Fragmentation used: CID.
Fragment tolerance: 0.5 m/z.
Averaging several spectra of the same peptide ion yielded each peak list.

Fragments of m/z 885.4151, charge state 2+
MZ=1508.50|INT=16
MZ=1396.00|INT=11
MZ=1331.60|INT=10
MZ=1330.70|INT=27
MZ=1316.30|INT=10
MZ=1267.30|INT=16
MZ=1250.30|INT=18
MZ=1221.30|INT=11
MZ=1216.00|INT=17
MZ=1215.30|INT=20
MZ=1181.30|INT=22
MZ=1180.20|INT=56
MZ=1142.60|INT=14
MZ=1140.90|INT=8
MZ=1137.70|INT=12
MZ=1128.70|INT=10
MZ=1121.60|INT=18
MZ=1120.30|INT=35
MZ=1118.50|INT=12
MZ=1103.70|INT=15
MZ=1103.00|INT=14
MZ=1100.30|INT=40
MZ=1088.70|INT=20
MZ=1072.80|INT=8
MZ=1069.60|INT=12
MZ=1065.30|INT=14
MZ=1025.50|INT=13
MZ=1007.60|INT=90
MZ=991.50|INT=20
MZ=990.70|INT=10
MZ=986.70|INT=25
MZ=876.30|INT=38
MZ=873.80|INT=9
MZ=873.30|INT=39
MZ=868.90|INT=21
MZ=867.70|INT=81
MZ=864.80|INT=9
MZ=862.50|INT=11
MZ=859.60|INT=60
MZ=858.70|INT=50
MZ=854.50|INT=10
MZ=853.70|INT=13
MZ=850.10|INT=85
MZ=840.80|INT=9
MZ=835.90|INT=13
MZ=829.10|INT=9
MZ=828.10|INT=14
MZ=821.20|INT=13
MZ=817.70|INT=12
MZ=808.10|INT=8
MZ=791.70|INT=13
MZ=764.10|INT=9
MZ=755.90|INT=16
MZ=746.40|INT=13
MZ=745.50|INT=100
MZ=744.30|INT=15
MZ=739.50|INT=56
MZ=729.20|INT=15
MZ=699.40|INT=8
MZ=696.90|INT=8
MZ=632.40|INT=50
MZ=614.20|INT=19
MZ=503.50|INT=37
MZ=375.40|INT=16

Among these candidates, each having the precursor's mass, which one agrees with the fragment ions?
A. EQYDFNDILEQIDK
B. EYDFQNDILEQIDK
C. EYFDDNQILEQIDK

Chosen: C (EYFDDNQILEQIDK). The number of matched b and y ions is 10 for A, 12 for B and 15 for C.

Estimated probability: 0.99
Fragment ions:
ion	m/z
y3	375.40
y4	503.50
y5	632.40
y6	745.50
y7	858.70
y8	986.70
y11	1330.70
y12++	739.50
y13++	821.20
b8	1025.50
b8-H2O	1007.60
b9-NH3	1121.60
prec-H2O++	876.30
y6 13C	746.40
y11 13C	1331.60